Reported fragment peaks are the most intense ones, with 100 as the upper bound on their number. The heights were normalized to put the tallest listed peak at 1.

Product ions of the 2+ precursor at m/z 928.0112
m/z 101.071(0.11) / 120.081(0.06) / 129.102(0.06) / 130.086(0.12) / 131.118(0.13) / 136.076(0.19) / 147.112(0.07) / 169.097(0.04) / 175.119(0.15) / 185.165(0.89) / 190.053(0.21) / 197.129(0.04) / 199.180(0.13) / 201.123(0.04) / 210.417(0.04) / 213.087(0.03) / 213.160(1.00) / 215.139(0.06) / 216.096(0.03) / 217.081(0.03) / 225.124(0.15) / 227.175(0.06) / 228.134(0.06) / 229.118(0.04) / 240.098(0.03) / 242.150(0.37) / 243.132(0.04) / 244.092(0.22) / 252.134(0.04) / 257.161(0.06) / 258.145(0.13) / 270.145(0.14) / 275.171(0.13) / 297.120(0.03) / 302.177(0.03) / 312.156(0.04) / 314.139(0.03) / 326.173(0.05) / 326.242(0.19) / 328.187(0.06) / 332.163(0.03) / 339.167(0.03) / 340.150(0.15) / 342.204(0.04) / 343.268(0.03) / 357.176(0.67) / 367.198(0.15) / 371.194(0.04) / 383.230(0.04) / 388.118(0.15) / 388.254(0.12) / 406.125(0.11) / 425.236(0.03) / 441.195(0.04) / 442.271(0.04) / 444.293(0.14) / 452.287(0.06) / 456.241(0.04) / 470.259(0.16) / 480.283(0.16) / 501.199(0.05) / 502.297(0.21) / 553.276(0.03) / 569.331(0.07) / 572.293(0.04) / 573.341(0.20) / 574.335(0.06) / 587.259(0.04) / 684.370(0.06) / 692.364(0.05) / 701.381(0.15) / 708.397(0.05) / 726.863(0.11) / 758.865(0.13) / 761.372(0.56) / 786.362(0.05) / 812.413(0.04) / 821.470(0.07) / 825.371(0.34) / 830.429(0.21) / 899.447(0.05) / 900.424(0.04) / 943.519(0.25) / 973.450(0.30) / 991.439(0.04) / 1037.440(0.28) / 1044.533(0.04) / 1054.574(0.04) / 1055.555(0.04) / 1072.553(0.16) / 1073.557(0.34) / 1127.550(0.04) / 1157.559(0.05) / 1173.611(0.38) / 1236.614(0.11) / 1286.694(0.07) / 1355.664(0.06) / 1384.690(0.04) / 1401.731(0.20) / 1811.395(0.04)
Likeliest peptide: VILQDITELEQANLQK (0.99)
Modified residues: none | Calculated monoisotopic mass: 1854.0098 Da | Mass error: -1.1 ppm | Explained intensity: 45% | Bond coverage: 13 of 15 | Observed mass: 1854.008 Da | Stretches of unproven order: V1-I2, E10-Q11
Ions assigned:
- 213.16: b2
- 185.17: a2
- 357.18: int(LQD)
- 1173.61: y10
- 943.52: y8
- 502.30: y4
- 830.43: y7
- 1401.73: y12
- 573.34: y5
- 326.24: b3
- 1072.55: y9
- 470.26: int(ILQD)
- 275.17: y2
- 258.15: y2-NH3
- 388.25: y3
- 130.09: y1-NH3
- 101.07: imm Q
- 147.11: y1
- 1286.69: y11
- 569.33: b5
- 684.37: y6-NH3
- 257.16: y2-H2O
- 129.10: y1-H2O
- 692.36: y12-H2O++
- 371.19: int(LEQ)
- 812.41: y7-H2O
- 1384.69: y12-NH3

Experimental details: Sample origin: Phaeodactylum tricornutum. Recorded for this sample: strain: Pt1 CCMP2561; material: cells; time: 7 days. The peptides result from digestion with trypsin. The measurements used Q Exactive HF as the mass spectrometer and HCD for fragmentation.